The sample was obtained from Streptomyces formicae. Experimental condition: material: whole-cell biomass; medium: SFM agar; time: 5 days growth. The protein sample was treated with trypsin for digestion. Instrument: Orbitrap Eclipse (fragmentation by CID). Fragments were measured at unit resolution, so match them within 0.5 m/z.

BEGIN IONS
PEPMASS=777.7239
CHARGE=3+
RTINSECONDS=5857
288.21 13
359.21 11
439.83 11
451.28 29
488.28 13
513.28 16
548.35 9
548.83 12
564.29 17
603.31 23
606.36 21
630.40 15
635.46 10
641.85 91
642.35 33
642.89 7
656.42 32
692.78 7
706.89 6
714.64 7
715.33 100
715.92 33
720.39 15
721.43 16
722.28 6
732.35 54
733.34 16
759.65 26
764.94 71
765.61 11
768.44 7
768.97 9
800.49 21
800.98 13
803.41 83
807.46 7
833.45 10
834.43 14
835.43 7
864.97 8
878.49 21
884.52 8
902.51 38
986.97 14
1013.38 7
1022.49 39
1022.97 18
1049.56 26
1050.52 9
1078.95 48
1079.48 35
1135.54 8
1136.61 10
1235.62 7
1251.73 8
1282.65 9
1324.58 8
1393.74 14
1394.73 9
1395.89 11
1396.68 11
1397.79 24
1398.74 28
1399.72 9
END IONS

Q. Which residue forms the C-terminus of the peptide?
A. Arginine, i.e. R.

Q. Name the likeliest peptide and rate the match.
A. [TMTpro]-QTSWAFADAFVAEDEALR
Reliability: confident

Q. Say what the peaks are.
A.
ion	m/z
y2+	288.21
y3+	359.21
y4+	488.28
y5+	603.31
y6+	732.35
y7+	803.41
y8+	902.51
y9+	1049.56
y11+	1235.62
b4+	807.46
b5+	878.49
b5++	439.83
b6++	513.28
b7++	548.83
b8++	606.36
b9+	1282.65
b9++	641.85
b10++	715.33
b11++	764.94
b12++	800.49
b13++	864.97
b15++	986.97
b16++	1022.49
b17++	1078.95
y8-H2O+	884.52
b16-H2O++	1013.38
y6+ M+1	733.34
y9+ M+1	1050.52

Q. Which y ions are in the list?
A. y2, y3, y4, y5, y6, y7, y8, y9 and y11.

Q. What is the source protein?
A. O-methyltransferase (KY5_5252c, A0A291QEP1), residues 46 to 63 (other genes whose proteins hold it: 1).

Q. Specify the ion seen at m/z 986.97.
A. Ion b15++ is the peak at m/z 986.97: the first 15 residues (QTSWAFADAFVAEDE), charge 2+.